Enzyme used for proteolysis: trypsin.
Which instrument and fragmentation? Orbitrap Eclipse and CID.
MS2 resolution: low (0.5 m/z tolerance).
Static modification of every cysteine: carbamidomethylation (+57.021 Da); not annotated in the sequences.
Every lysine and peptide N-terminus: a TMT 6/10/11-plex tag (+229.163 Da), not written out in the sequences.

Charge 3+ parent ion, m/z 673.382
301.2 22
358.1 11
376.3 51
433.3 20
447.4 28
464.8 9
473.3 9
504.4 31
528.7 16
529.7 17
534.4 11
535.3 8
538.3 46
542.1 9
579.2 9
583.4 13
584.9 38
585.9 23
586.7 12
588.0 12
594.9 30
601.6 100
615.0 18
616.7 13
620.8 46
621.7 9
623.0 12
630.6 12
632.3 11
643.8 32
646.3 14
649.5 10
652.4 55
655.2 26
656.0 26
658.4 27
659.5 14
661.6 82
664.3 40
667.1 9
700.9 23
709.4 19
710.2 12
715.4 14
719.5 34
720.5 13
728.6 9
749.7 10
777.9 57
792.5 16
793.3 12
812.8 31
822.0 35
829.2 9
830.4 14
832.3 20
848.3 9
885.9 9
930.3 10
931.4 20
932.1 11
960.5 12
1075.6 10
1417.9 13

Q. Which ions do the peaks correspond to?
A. 376.3 y1; 447.4 y2; 504.4 y3; 601.6 y4; 715.4 y5; 830.4 y6; 719.5 b4; 960.5 b6; 1075.6 b7; 538.3 b7++; 594.9 b8++; 652.4 b9++; 1417.9 b10; 709.4 b10++; 822.0 b13++; 583.4 y4-H2O; 529.7 y8++ or b7-H2O++; 720.5 b4 13C

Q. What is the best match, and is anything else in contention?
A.
1. NIYVLQDLDNPGAK (99%)

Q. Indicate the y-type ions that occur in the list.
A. y1, y2, y3, y4, y5 and y6.

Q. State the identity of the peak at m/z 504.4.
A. m/z 504.4 represents y3, namely the last 3 residues (GAK), charge 1+.

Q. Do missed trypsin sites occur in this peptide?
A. None were missed.